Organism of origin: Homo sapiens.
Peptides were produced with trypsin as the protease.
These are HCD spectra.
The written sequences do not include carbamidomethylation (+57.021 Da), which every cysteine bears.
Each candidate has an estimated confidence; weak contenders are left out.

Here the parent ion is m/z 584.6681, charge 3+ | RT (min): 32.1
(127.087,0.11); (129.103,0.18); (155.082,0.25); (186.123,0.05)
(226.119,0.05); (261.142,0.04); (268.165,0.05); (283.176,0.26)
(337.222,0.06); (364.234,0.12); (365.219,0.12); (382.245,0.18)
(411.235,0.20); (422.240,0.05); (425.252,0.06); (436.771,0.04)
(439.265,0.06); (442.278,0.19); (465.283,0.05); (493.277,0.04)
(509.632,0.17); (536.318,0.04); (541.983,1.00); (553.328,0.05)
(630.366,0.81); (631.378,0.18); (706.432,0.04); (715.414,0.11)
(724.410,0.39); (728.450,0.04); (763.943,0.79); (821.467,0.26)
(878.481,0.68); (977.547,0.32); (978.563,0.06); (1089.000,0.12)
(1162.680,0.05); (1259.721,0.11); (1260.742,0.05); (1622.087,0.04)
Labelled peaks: int(GP-CO) (127.087) | int(GP) (155.082) | int(GK) (186.123) | b3 (226.119) | int(PGL) (268.165) | int(PGK) (283.176) | int(PPGL) (365.219) | int(PGKV) (382.245) | y8++ (411.235) | int(PGLPG) (422.240) | y4-NH3 (425.252) | int(PGKVG) (439.265) | y4 (442.278) | a6 (465.283) | b6 (493.277) | y16+++ (509.632) | int(PGKVGP) (536.318) | y17+++ (541.983) | y11++ (553.328) | y13++ (630.366) | y15++ (715.414) | y7 (724.410) | y16++ (763.943) | y8 (821.467) | y9 (878.481) | y10 (977.547) | y12 (1162.680) | y13 (1259.721)
Sequence: AGPPGLPGKVGPPGQPGLR
Certainty: 0.99
PTMs: none; Elemental formula: C79H130N24O21; Calculated monoisotopic mass: 1750.9842 Da; Error: -1.0 ppm; Share of listed intensity explained: 87%; From protein: Collagen alpha-2(VIII) chain (COL8A2, P25067); Protein positions: 125-143; Protein's organism: Homo sapiens; Order taken from the database: A1-G2, G5-L6, P13-Q15, P16-R19